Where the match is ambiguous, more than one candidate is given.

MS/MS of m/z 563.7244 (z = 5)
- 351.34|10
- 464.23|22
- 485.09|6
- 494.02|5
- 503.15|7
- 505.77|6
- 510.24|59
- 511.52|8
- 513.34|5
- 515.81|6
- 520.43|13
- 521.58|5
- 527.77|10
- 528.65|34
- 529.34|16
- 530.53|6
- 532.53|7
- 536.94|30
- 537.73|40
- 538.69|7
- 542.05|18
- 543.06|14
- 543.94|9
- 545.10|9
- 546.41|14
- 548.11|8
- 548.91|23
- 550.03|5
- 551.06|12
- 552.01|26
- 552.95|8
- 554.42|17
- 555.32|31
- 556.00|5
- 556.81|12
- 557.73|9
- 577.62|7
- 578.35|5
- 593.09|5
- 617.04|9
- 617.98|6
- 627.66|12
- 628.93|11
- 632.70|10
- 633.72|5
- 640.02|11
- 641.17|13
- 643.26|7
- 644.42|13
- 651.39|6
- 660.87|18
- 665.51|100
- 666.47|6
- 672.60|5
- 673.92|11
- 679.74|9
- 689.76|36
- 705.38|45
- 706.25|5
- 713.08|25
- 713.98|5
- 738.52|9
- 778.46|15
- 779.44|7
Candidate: RPPPPRPVAPPARPAPPQRPPPPSGAR selected as M+1
Posterior probability: 0.90
Also possible: nothing close
Modifications: none
Share of listed intensity explained: 10%
Backbone bonds with an ion: 3 of 26
Protein: Synaptojanin-1 (Synj1, Q8CHC4)
Position in protein: 1104-1130
Organism: Mus musculus
Ion assignments:
b(3) or b(6)++ 351.34
y(21)+++ 705.38
y(14)++ 713.08
y(8) 778.46

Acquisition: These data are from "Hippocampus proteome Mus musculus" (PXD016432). The sample originates from Mus musculus. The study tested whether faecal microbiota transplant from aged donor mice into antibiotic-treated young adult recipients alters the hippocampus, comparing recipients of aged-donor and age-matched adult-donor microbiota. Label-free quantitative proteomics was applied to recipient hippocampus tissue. The digest was prepared with trypsin. Fragmentation was carried out by CID, with Orbitrap Fusion ETD as the instrument. Fragment m/z values are accurate only to about 0.5.